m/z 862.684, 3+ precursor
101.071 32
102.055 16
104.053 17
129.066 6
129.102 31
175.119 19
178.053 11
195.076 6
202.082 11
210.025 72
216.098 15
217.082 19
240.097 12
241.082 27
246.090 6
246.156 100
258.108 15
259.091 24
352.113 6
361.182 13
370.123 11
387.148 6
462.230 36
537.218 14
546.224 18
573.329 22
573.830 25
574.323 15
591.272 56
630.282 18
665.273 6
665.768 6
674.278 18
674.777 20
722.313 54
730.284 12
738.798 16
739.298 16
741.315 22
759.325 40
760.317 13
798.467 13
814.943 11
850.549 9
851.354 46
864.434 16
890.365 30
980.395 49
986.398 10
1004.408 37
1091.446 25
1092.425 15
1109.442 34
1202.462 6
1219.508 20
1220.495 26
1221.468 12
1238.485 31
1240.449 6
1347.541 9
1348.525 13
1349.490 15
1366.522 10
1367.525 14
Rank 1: ESRQEEMNSQQEEEEMETDAR via the M+1 peak
Confidence: highly likely, 85%
Formula: C98H157N31O47S2; Theoretical neutral mass: 2584.0290 Da; Backbone bonds with an ion: 17 of 20; Source protein: Splicing factor 3B subunit 2 (SF3B2, Q13435); Residues: 281-301; Measured neutral mass: 2585.030 Da (M+1 peak)
Labelled peaks: 101.07 is imm(Q) | 102.06 is a1 | 104.05 is imm(M) | 175.12 is y1 | 202.08 is internal-NS | 216.10 is internal-SQ | 217.08 is b2 | 240.10 is internal-QE-H2O | 241.08 is internal-EE-H2O | 246.09 is internal-MN | 246.16 is y2 | 258.11 is internal-QE | 259.09 is internal-EE | 361.18 is y3 | 387.15 is internal-QEE | 462.23 is y4 | 537.22 is b9-H2O++ | 546.22 is b9++ | 591.27 is y5 | 630.28 is b5 | 665.27 is b11-H2O++ | 665.77 is b11-NH3++ | 674.28 is b11++ | 674.78 is b11++ isotope | 722.31 is y6 | 730.28 is b12-NH3++ | 738.80 is b12++ | 739.30 is b12++ isotope | 741.32 is b6-H2O | 759.33 is b6 | 851.35 is y7 | 890.37 is b7 | 980.40 is y8 | 986.40 is b8-H2O | 1004.41 is b8 | 1091.45 is b9 | 1109.44 is y9 | 1202.46 is b10-NH3 | 1219.51 is b10 | 1238.49 is y10 | 1348.53 is y11-H2O

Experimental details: Organism(s): Homo sapiens. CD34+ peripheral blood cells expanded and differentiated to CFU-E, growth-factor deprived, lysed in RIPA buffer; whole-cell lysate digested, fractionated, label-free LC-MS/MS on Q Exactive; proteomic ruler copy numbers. Recorded for this sample: strain: primary erythroid progenitor (CFU-E) cells; material: whole cell lysate; clinical group: healthy donor; treatment: unstimulated, growth factor deprived; method: label-free LC-MS/MS, Q Exactive. The protease here was trypsin. MS2 fragmentation method: HCD.